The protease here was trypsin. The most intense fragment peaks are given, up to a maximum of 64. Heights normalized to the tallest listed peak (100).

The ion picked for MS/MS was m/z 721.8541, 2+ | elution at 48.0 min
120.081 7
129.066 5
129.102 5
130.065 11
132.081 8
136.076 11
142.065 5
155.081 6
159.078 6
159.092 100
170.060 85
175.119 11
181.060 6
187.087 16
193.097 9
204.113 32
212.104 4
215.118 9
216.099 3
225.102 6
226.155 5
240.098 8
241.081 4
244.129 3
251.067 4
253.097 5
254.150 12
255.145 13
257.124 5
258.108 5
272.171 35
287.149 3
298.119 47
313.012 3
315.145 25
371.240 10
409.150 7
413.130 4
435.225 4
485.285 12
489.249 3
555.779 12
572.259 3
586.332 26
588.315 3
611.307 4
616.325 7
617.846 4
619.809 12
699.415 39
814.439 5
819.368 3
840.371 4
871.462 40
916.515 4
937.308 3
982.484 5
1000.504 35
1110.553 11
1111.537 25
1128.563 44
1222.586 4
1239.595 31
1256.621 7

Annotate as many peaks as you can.
175.119  y1
272.171  y2
371.240  y3
485.285  y4
586.332  y5
699.415  y6
814.439  y7
871.462  y8
1000.504  y9
1128.563  y10
1256.621  y11
315.145  b2
255.145  y2-17
1110.553  y10-18
1111.537  y10-17
555.779  y10-18(2+)
1239.595  y11-17
619.809  y11-18(2+)
298.119  b2-17
287.149  a2
216.099  internal TN
240.098  internal QE-18
257.124  internal QQ
258.108  internal QE
159.092  imm W

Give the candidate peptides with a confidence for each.
WQQEGDITNVPR [0.99]

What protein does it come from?
SusC/RagA family TonB-linked outer membrane protein (GCM10007049_36030, A0A918QAR9, Echinicola pacifica), residues 960 to 971.

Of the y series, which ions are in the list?
y1, y2, y3, y4, y5, y6, y7, y8, y9, y10 and y11.

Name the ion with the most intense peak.
For m/z 159.092, the assignment is imm W: the immonium ion of tryptophan.